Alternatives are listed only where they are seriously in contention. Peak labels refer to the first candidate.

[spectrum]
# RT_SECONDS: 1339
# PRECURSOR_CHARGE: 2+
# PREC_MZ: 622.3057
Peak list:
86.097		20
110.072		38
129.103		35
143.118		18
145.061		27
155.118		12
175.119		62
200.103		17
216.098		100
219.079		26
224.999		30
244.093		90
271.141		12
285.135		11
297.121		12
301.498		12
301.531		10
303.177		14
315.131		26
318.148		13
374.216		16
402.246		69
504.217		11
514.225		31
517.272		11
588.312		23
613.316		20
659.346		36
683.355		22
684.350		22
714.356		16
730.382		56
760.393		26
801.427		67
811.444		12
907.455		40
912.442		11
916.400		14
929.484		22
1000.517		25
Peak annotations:
145.061,a1
175.119,y1
200.103,internal AQ
216.098,a2
244.093,b2
271.141,internal AAQ
297.121,b3-H2O
315.131,b3
402.246,y4
514.225,b5
517.272,y5
588.312,y6
659.346,y7
730.382,y8
801.427,y9
912.442,y10-NH3
929.484,y10
1000.517,y11
Top candidate: (+57.02)-DAAQAAAADGAVR 0.50; alternatively D(+57.02)AAQAAAADGAVR 0.20
These differ only in where the modification sits.

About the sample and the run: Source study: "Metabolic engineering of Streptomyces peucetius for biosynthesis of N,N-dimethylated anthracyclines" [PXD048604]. The material is from Streptomyces peucetius subsp. caesius. The protein sample was treated with trypsin for digestion. Acquisition: HCD on Q Exactive HF.